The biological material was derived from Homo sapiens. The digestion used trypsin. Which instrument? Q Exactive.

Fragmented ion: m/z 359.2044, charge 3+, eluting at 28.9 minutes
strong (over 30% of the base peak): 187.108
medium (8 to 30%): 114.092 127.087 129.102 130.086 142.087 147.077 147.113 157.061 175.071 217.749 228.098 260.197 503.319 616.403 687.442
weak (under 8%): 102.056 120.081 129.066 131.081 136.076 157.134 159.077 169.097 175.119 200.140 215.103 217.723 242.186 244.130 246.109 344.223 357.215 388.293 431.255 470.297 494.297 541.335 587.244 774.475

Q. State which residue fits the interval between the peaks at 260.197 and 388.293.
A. The difference is 128.096, which corresponds to lysine (K), residue mass 128.095.

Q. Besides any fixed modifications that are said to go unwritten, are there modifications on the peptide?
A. No modifications to list.

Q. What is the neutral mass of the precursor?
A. 1074.591 Da = 3 × (m/z − 1.00728).

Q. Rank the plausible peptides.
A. DVSSALDKLK [almost certain]

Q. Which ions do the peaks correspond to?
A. 147.113 y1 | 260.197 y2 | 388.293 y3 | 503.319 y4 | 616.403 y5 | 687.442 y6 | 344.223 y6^2 | 774.475 y7 | 431.255 y8^2 | 215.103 b2 | 129.102 y1-H2O | 130.086 y1-NH3 | 242.186 y2-H2O | 187.108 a2 | 131.081 int. SA-CO | 147.077 int. SS-CO | 157.061 int. SS-H2O | 159.077 int. SA | 175.071 int. SS | 228.098 int. SSA-H2O | 244.130 int. DK | 246.109 int. SSA | 357.215 int. LDK | 470.297 int. LDKL

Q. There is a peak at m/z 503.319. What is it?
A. The peak at m/z 503.319 is assigned to y4, which represents the last 4 residues (DKLK), charge 1+.

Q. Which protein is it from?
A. Apolipoprotein C-I (APOC1, P02654), residues 29 to 38.